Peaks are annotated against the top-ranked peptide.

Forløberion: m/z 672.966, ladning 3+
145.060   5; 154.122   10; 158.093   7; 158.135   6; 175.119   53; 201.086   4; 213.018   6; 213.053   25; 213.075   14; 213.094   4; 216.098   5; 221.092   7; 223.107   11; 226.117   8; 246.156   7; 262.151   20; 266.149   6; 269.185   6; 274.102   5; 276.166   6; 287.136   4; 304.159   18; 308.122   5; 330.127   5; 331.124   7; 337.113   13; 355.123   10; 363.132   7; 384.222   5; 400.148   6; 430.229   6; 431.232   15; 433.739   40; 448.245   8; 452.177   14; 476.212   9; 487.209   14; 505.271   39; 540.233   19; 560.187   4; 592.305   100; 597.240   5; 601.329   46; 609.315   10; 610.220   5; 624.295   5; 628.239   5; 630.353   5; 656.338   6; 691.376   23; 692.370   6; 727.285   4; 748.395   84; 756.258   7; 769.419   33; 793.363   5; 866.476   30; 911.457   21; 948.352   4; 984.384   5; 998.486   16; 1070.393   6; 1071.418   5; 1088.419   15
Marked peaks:
mz,ion
145.06,a2
158.09,y1-NH3
175.12,y1
216.10,int GTG
221.09,int YG
274.10,b3
308.12,int SYG
331.12,b4
400.15,b5-H2O
448.25,y4
505.27,y5
592.31,y6
691.38,y7
748.40,y8
911.46,y9
948.35,b12
998.49,y10
1088.42,b14-H2O
Top hit: N(+0.98)GTGSGNGTGSGASYGVSGSSVR
Reliability: highly likely, 95%
Theoretical neutral mass: 2015.8781 Da; Intensity explained: 45%; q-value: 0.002; Protein's organism: Chlamydomonas reinhardtii

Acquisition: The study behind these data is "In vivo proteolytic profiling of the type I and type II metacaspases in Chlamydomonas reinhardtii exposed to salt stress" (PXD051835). The analysed material came from Chlamydomonas reinhardtii. Recorded for this sample: material: cells; extract: N-terminal peptides enriched by strong cation exchange; mix: wild type (light label) and metacaspase mutant (heavy label). Digest: trypsin. Setup: Q Exactive HF, HCD.